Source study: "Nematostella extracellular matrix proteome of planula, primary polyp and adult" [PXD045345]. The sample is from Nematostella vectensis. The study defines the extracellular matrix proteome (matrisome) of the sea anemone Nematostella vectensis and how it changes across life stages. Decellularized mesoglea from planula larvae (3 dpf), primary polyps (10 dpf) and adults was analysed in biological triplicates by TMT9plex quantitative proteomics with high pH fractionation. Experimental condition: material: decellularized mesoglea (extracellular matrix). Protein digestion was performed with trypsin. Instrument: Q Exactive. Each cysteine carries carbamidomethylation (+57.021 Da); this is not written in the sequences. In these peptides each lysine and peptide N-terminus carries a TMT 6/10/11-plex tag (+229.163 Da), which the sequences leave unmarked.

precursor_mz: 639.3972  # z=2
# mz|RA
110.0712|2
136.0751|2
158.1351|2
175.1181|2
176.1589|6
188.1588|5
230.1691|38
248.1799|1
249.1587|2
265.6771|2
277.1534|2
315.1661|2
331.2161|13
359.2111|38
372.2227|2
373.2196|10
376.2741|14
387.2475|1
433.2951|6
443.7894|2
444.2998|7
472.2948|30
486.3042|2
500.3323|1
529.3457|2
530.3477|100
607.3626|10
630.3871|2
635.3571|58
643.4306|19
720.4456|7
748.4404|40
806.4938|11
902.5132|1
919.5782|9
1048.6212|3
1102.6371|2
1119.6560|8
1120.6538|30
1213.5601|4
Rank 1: ELYLPGK
Estimated confidence: 0.99
PTMs: only the fixed ones; Formula: C55[13C]8H102N10[15N]2O15; Calculated mass: 1276.7797 Da; Precursor mass error: +0.1 ppm; Explained intensity: 82%; Cleavages seen: 6 of 6; Source protein: G-protein coupled receptors family 1 profile domain-containing protein (NEMVEDRAFT_v1g221088, A7T1W3); Position in protein: 527-533; Protein's organism: Nematostella vectensis; Observed mass: 1276.780 Da; Residues the ladder does not order: none
Fragment matches: 136.0751 [imm(Y)], 230.1691 [cleaved tag], 249.1587 [int. LY-CO], 277.1534 [int. LY], 331.2161 [a1], 359.2111 [b1], 376.2741 [y1], 433.2951 [y2], 444.2998 [a2], 472.2948 [b2], 530.3477 [y3], 607.3626 [a3], 630.3871 [prec-H2O²⁺], 635.3571 [b3], 643.4306 [y4], 720.4456 [a4], 748.4404 [b4], 806.4938 [y5], 902.5132 [b6], 919.5782 [y6]